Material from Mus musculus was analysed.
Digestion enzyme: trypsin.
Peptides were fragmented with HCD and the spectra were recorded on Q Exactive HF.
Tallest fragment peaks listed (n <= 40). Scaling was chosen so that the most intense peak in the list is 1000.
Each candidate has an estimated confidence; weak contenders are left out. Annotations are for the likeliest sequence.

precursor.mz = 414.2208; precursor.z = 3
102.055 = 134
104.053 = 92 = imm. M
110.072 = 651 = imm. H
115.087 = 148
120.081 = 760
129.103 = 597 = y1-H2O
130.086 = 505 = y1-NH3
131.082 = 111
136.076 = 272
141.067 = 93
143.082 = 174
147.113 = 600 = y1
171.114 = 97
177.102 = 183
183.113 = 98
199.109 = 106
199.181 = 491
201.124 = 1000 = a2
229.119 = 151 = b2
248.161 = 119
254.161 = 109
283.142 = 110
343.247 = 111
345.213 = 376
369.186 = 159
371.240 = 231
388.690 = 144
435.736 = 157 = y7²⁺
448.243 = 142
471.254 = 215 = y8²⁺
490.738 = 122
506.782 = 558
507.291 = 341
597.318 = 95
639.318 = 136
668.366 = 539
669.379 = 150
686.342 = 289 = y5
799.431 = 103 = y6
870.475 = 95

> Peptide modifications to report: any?
Nope.

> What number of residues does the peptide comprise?
11 residues long.

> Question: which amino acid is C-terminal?
K (lysine).

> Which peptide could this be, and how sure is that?
DLAAAIHRMDK
Confidence: near certain, 99%

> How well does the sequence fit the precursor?
Computed m/z 414.2204, giving +0.9 ppm error.